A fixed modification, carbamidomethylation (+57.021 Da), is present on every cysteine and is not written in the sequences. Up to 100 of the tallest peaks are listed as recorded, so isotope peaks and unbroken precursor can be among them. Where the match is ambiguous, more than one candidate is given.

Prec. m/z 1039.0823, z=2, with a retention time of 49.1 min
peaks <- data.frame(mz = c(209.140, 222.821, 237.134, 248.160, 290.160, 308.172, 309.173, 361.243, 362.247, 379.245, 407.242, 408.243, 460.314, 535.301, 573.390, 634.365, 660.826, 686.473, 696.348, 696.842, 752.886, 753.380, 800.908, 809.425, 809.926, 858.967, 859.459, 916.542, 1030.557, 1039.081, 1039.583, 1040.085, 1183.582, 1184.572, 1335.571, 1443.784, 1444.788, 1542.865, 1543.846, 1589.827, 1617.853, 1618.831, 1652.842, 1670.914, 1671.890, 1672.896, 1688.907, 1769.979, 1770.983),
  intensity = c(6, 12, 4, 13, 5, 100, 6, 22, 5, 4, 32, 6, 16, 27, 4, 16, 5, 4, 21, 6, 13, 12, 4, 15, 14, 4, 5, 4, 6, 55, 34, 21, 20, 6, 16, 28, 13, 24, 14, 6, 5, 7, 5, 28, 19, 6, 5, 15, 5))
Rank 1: VAHVQVGNNLEHALLVLTK, carrying a sodium ion in place of a proton (+21.982 Da) at an undetermined site (90%)
Protein: Cyclic di-AMP receptor B (darB, O31698)
Species: Bacillus subtilis
Observed mass: 2076.150 Da
Annotated peaks: 209.14 is int. HV-CO, 237.13 is int. HV, 248.16 is y2, 290.16 is b3-H2O, 308.17 is b3, 309.17 is b3 isotope, 361.24 is y3, 362.25 is y3 isotope, 379.25 is a4, 407.24 is b4, 408.24 is b4 isotope, 460.31 is y4, 535.30 is b5, 573.39 is y5, 634.37 is b6, 660.83 is b12 2+, 686.47 is y6, 696.35 is b13 2+, 752.89 is b14 2+, 753.38 is b14 2+ isotope, 800.91 is b15-NH3 2+, 809.43 is b15 2+, 809.93 is b15 2+ isotope, 858.97 is b16 2+, 1030.56 is precursor-NH3 2+, 1039.08 is precursor 2+, 1039.58 is precursor 2+ isotope, 1040.09 is precursor 2+ 2nd isotope, 1183.58 is b11, 1443.78 is y13, 1444.79 is y13 isotope, 1542.87 is y14, 1617.85 is b15, 1670.91 is y15, 1769.98 is y16, 1770.98 is y16 isotope

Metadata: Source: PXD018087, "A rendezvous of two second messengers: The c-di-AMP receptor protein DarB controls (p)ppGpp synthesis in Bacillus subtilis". Sample source (organism): Bacillus subtilis subsp. subtilis str. 168. Sample details: strain: 168; material: affinity pull-down eluate; extract: SDS-PAGE gel band, in-gel trypsin digest. The proteins were cleaved with trypsin. Peptides were fragmented with HCD.